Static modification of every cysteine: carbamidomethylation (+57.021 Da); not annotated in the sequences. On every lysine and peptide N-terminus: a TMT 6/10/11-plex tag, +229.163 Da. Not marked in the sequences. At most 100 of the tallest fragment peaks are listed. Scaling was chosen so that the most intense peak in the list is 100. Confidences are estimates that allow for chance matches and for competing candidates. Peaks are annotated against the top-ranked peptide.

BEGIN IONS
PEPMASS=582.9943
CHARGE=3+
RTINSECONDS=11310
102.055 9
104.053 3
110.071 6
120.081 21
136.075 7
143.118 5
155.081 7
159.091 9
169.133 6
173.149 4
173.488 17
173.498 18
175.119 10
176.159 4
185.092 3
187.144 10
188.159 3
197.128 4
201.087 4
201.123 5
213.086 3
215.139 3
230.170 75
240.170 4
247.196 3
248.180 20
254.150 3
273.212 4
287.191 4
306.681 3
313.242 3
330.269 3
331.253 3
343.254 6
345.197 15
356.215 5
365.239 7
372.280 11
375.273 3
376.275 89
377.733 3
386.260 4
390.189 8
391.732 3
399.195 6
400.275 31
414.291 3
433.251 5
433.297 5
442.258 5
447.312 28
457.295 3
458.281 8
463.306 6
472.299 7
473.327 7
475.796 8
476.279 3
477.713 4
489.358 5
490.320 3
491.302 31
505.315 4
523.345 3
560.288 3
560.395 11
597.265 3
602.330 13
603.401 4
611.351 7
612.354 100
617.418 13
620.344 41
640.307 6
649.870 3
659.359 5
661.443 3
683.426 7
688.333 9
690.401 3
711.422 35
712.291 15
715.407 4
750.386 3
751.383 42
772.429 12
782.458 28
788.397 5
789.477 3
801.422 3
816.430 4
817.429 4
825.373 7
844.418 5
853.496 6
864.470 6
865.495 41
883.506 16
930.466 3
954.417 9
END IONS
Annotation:
- 376.275: y1
- 491.302: y2
- 620.344: y3
- 751.383: y4
- 864.470: y5
- 287.191: b1
- 400.275: b2
- 612.354: b4
- 711.422: b5
- 782.458: b6
- 883.506: b7
- 602.330: y3-H2O
- 865.495: b7-H2O
- 372.280: a2
- 683.426: a5
- 185.092: internal PD-CO
- 187.144: internal TI-CO
- 197.128: internal TI-H2O
- 213.086: internal PD
- 215.139: internal TI
- 102.055: imm. E
- 104.053: imm. M
- 230.170: tag ion
Candidate sequences:
1. GLPDVATIMEDK [confident]
Calculated mass: 1745.9639 Da | Precursor mass error: -1.6 ppm | Cleavages seen: 10 of 11 | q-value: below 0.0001 | Order not shown by the fragments: P3-D4

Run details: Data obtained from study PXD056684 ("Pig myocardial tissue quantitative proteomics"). Sampled organism(s): Sus scrofa domesticus. Experimental condition: strain: Large White; material: myocardial tissue. enzyme=trypsin. Measured on Orbitrap Fusion (HCD).